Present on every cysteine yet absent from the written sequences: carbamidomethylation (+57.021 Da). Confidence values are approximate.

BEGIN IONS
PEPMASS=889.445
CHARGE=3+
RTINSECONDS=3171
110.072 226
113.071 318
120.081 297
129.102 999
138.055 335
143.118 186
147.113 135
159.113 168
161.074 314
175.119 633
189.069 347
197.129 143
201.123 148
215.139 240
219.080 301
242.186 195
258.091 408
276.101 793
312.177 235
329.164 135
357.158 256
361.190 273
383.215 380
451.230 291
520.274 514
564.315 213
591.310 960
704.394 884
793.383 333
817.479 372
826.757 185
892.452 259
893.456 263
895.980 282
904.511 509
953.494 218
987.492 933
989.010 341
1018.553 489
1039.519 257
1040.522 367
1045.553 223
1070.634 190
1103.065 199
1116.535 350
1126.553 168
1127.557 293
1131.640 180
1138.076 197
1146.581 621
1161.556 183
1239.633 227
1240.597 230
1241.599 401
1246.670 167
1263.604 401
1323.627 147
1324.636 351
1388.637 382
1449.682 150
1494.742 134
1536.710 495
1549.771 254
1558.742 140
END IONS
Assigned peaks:
y1 +R	175.119
y2 +H	312.177
y3 +A	383.215
y4 +H	520.274
y5 +A	591.310
y6 +I	704.394
y7 +L	817.479
y8 +S	904.511
y9 +N	1018.553
y10 +L	1131.640
y11 +D	1246.670
y14 +STD	1549.771
y16^2 +KL	895.980
y17^2 +D	953.494
y18^2 +A	989.010
y19^2 +L	1045.553
y20^2 +D	1103.065
y21^2 +S	1146.581
y23^2 +SV	1239.633
y23^3	826.757
b2 +GM	189.069
b3 +S	276.101
y21-NH3^2	1138.076
b3-H2O	258.091
b4-H2O	357.158
a2	161.074
int(LS)	201.123
int(MS)	219.080
int(KL)	242.186
imm H	110.072
Putative IDs:
#1 GMSVSDLADKLSTDDLNSLIAHAHR (confidence 99%)
Mods: none | Elemental formula: C111H184N34O40S | Calculated mass: 2665.3130 Da | Share of listed intensity explained: 52% | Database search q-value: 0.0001 | Source protein: MICOS complex subunit MIC60 (IMMT, Q16891) | Residues: 386-410 | Protein's organism: Homo sapiens | Neutral mass: 2665.313 Da | Residues whose order the peaks leave open: G1-M2, K10-L11, S12-D14

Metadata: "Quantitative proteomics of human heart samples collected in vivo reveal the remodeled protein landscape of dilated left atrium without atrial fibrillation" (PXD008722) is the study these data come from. This one is from Homo sapiens. Proteolytic enzyme: trypsin. Acquisition details: instrument Q Exactive, fragmentation HCD.